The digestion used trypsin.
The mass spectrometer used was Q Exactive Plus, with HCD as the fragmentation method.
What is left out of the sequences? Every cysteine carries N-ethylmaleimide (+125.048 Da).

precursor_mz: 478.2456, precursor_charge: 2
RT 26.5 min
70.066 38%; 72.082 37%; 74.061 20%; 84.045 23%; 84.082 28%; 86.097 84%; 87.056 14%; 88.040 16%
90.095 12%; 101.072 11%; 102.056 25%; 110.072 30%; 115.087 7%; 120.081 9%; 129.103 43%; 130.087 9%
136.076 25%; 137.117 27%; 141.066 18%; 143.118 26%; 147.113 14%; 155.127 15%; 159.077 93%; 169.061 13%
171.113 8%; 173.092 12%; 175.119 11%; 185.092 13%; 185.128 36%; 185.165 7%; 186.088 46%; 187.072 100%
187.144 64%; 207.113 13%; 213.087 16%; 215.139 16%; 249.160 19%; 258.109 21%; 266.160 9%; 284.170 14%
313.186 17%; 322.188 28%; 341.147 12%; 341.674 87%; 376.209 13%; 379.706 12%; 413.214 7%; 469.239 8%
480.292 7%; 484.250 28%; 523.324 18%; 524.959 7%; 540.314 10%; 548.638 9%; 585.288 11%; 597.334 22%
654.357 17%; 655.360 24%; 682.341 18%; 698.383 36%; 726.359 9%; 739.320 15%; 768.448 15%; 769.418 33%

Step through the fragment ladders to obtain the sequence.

From precursor m/z 478.2456 and charge 2+, the neutral mass comes to 954.477 Da.

Start at 19.018 (water plus a proton) and follow the y series from the C-terminus:
y1 155.127: +136.109 = K(+8.01)
y2 284.170: +129.043 = E
y3 413.214: +129.044 = E
y4 484.250: +71.036 = A
y5 597.334: +113.084 = L/I
y6 698.383: +101.049 = T
y7 769.418: +71.035 = A
Between the last y ion and the whole peptide (MH+): 186.07 = a mass that would fit W, or A + D, or E + G

b series, read from the N-terminus, beginning at a proton (1.007):
b ion 187.072: +186.065 = a mass that would fit W, or A + D, or E + G
b ion 258.109: +71.037 = A

Combined: <gap 186.065>ATLAEEK(+8). These steps give only the mass of each gap. L = Leu or Ile.

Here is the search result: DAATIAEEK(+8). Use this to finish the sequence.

Gap 186.065 -> DA (186.064)
Its calculated mass is 954.475 Da, and the precursor gives 954.477.

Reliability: 99%
Annotation: T immonium 74.061 | E-H2O immonium 84.045 | L/I immonium 86.097 | a1 88.040 | E immonium 102.056 | y1-H2O 137.117 | y1 155.127 | a2 159.077 | b2-H2O 169.061 | b2 187.072 | b3 258.109 | y2-H2O 266.160 | y2 284.170 | b4-H2O 341.147 | y7-H2O²⁺ 376.209 | y3 413.214 | parent-H2O²⁺ 469.239 | y4 484.250 | y5 597.334 | y6 698.383 | y7 769.418